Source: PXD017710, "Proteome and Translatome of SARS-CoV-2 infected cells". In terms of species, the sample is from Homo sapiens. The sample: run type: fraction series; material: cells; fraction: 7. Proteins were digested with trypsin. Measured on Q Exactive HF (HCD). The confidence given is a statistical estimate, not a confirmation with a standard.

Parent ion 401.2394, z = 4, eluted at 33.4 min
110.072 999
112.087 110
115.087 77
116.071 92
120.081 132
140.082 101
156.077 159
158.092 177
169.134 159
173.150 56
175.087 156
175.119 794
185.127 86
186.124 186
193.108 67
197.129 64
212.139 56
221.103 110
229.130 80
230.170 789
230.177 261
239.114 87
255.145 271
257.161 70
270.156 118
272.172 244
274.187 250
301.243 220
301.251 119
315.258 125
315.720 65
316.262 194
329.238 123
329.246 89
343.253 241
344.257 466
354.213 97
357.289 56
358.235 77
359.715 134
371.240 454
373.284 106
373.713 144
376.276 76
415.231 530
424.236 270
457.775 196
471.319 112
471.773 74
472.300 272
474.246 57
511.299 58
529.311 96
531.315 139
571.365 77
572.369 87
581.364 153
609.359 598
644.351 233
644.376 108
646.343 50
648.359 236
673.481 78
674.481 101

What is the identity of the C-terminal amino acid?
Arginine, R.

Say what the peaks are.
110.072 is Imm-H, 112.087 is Imm-R-NH3, 158.092 is y1-NH3+, 169.134 is int. PV-CO, 175.119 is y1+, 185.127 is int. LA, 186.124 is y3++, 197.129 is int. PV, 221.103 is int. HT-H2O, 230.170 is whole tag, 239.114 is int. HT, 257.161 is y2-NH3+, 274.187 is y2+, 315.258 is a1+, 343.253 is b1+, 354.213 is y3-NH3+, 371.240 is y3+, 373.713 is b4++, 415.231 is b5-H2O++, 424.236 is b5++, 471.773 is b6-H2O++, 472.300 is b2+, 511.299 is y5-H2O+, 529.311 is y5+, 581.364 is a3+, 609.359 is b3+

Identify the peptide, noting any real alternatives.
[TMT6plex]-IQ[Deamidated]HHTLLASPVR, probability 99%

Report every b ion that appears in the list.
b1, b2, b3, b4 and b5.